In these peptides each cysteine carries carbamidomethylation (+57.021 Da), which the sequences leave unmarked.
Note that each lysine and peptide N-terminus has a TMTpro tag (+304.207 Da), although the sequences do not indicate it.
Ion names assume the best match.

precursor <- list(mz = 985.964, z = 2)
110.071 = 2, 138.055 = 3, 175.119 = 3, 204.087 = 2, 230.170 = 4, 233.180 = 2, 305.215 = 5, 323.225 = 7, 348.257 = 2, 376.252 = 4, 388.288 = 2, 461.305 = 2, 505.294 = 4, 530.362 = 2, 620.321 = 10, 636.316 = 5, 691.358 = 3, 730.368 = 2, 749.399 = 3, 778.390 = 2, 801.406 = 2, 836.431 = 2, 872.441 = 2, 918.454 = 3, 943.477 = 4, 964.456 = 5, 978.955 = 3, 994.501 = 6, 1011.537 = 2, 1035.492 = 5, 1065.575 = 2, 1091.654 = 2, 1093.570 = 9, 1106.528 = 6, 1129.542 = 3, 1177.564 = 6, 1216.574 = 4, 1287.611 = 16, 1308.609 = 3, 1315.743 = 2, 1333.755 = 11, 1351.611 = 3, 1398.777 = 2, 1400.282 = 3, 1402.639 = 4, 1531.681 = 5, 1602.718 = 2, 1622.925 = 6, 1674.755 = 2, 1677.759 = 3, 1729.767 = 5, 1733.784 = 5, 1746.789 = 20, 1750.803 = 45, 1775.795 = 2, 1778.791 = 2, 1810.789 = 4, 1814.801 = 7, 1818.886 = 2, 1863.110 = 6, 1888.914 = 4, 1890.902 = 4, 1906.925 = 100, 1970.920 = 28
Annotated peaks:
175.119 y1
305.215 cleaved tag
348.257 a1
376.252 b1
505.294 b2
620.321 b3
691.358 b4
730.368 y6-CH4SO
778.390 b5
801.406 y7-CH4SO
872.441 y8-CH4SO
943.477 y9-CH4SO
964.456 b7
1035.492 b8
1106.528 b9
1129.542 y11-CH4SO
1177.564 b10
1216.574 y12-CH4SO
1287.611 y13-CH4SO
1308.609 b11
1351.611 y13
1402.639 y14-CH4SO
1531.681 y15-CH4SO
1778.791 b15-H2O
1970.920 precursor
Candidates: {"AEDASGEAAAMLNNM[+15.9949]R": "probable, 85%", "AEDASGEAAAM[+15.9949]LNNMR": "unlikely, 5%"}
The fragments leave the site open.
Explained intensity: 31%; Bond coverage: 11 of 15; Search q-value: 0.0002; From protein: Solute carrier family 12 member 5 (Slc12a5, Q63633); Protein positions: 239-254

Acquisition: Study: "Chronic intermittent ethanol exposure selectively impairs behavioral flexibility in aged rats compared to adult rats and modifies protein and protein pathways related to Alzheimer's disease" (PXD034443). The sample was prepared from Rattus norvegicus. Sample conditions: material: hippocampus; time: young adult (8 weeks old at start); tmt mix: ethanol gavage and water gavage rats; fraction: 10. Protease for the digest: trypsin. Mass spectrometer used: Q Exactive HF.